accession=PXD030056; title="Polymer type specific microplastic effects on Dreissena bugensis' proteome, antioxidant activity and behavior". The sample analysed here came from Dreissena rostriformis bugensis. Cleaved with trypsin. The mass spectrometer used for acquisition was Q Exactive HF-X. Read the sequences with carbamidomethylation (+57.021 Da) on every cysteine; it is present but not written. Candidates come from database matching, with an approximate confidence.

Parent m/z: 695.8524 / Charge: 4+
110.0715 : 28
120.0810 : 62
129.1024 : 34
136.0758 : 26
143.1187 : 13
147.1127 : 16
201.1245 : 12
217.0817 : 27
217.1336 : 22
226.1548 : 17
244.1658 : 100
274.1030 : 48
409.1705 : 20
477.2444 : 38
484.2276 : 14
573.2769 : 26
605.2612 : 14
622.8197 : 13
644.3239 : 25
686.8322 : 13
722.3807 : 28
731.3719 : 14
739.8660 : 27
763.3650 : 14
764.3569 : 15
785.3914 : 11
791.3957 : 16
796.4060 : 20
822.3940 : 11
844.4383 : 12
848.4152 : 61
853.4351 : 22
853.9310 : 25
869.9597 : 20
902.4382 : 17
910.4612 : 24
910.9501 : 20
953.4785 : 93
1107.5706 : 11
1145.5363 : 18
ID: VDKLEHPKPDFGDLNNLGFGDLDPK
How sure: good, 90%
Formula: C125H190N32O40 | Calculated mass: 2779.3817 Da | Precursor mass error: -0.4 ppm | Bonds covered: 10 of 24 | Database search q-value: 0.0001 | From protein: Arginine kinase (DPMN_052597, A0A9D4CLS7) | Protein positions: 87-111
Fragment matches: 147.1127 y1, 244.1658 y2, 644.3239 y6, 791.3957 y7, 848.4152 y8, 722.3807 b6, 739.8660 b13 2+, 796.4060 b14 2+, 853.4351 b15 2+, 910.4612 b16 2+, 129.1024 y1-H2O, 226.1548 y2-H2O, 844.4383 b15-H2O 2+, 477.2444 internal LEHP, 110.0715 H immonium, 120.0810 F immonium, 853.9310 b15 2+ iso1